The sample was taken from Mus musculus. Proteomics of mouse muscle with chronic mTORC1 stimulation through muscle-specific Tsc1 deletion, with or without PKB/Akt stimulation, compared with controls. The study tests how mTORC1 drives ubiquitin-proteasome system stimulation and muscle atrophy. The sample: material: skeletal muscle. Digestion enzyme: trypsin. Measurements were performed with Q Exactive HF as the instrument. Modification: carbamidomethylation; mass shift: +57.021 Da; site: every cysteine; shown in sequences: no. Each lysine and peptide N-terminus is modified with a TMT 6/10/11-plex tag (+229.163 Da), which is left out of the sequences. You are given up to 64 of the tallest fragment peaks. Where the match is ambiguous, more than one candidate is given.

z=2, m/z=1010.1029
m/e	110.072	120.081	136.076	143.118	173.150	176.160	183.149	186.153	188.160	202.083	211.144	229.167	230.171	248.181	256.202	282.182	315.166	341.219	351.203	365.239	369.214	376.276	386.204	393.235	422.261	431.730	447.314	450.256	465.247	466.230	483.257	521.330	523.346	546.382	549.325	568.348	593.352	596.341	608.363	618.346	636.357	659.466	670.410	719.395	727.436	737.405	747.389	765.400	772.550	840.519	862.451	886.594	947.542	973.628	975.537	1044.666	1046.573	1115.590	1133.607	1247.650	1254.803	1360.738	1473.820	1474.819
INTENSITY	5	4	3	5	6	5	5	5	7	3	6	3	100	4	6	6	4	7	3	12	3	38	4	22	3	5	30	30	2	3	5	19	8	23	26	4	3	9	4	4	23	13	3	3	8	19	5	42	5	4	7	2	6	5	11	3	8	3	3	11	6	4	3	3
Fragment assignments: 376.276 (y1); 447.314 (y2); 546.382 (y3); 659.466 (y4); 772.550 (y5); 886.594 (y6); 973.628 (y7); 1044.666 (y8); 1254.803 (y10); 393.235 (b1); 450.256 (b2); 549.325 (b3); 636.357 (b4); 765.400 (b5); 862.451 (b6); 975.537 (b7); 1046.573 (b8); 1133.607 (b9); 1247.650 (b10); 1360.738 (b11); 1473.820 (b12); 618.346 (b4-H2O); 747.389 (b5-H2O); 1115.590 (b9-H2O); 365.239 (a1); 422.261 (a2); 521.330 (a3); 608.363 (a4); 737.405 (a5); 947.542 (a7); 183.149 (internal PL-CO); 202.083 (internal SN); 211.144 (internal PL); 282.182 (internal PLA); 315.166 (internal SNI); 341.219 (internal NII); 369.214 (internal PLAS); 386.204 (internal LASN); 483.257 (internal PLASN); 596.341 (internal PLASNI); 136.076 (Y immonium); 230.171 (whole tag); 1474.819 (b12 isotope)
Sequence: YGVSEPLASNIIVAK (confident, 99%)
Intensity explained: 86%
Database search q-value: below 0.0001
Organism: Mus musculus
Observed mass: 2018.191 Da
Order taken from the database: none